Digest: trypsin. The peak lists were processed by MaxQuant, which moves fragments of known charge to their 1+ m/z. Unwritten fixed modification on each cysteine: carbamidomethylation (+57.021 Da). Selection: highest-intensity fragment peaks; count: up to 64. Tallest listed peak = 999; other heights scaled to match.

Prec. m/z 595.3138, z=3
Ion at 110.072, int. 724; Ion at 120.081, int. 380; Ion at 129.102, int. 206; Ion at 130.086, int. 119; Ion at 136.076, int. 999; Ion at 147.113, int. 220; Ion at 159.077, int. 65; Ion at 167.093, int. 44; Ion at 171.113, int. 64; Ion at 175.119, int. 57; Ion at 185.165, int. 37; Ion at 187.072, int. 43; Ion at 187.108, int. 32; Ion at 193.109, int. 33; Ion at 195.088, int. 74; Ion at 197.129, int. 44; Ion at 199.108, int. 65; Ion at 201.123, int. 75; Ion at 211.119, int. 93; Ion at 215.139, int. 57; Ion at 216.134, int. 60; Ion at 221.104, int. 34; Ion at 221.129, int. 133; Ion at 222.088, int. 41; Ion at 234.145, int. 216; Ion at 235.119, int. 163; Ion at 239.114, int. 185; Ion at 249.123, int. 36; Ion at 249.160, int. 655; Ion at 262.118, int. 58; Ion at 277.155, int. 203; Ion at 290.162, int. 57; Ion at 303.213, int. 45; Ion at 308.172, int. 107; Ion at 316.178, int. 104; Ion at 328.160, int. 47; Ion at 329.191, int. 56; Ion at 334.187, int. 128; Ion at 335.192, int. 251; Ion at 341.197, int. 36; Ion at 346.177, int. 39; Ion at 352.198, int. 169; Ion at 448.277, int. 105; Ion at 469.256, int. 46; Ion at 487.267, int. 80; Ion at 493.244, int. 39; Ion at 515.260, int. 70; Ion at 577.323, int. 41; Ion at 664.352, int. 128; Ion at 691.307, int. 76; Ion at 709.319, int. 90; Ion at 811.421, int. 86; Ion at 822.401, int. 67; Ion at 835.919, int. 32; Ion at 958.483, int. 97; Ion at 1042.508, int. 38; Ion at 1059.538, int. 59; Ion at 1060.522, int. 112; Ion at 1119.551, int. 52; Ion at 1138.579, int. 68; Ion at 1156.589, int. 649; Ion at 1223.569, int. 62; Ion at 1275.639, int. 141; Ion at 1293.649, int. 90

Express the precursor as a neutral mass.
1782.920 Da, which is the difference m/z − 1.00728 multiplied by 3.

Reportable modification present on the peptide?
No, none to report.

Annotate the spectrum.
y1 +K (147.113), y2 +S (234.145), y3 +T (335.192), y4 +I (448.277), y5 +E (577.323), y6 +S (664.352), y7 +F (811.421), y8 +F (958.483), y9 +T (1059.538), y10 +P (1156.589), y11 +H (1293.649), y14^2 +YLT (835.919), b2 +IY (277.155), y1-H2O (129.102), y1-NH3 (130.086), y2-H2O (216.134), y9-NH3 (1042.508), y10-H2O (1138.579), y11-H2O (1275.639), a2 (249.160), int PT-CO (171.113), int LT-H2O (197.129), int PT (199.108), int TH-CO (211.119), int LT (215.139), int TH-H2O (221.104), int TF-CO (221.129), int HP (235.119), int TH (239.114), int TF (249.123), int LTH-H2O (334.187), int PTF (346.177), int LTH (352.198), int PTFF (493.244), int YLTH (515.260), int PTFFSE (709.319), immonium H (110.072), immonium F (120.081), immonium Y (136.076)

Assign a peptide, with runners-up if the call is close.
IYLTHPTFFSEITSK
Confidence: confident, 99%
Alternatives: nothing close

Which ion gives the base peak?
For m/z 136.076, the assignment is immonium Y: the immonium ion of tyrosine.

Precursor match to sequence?
Theory gives m/z 595.3137; the error is then +0.2 ppm.

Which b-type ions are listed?
b2.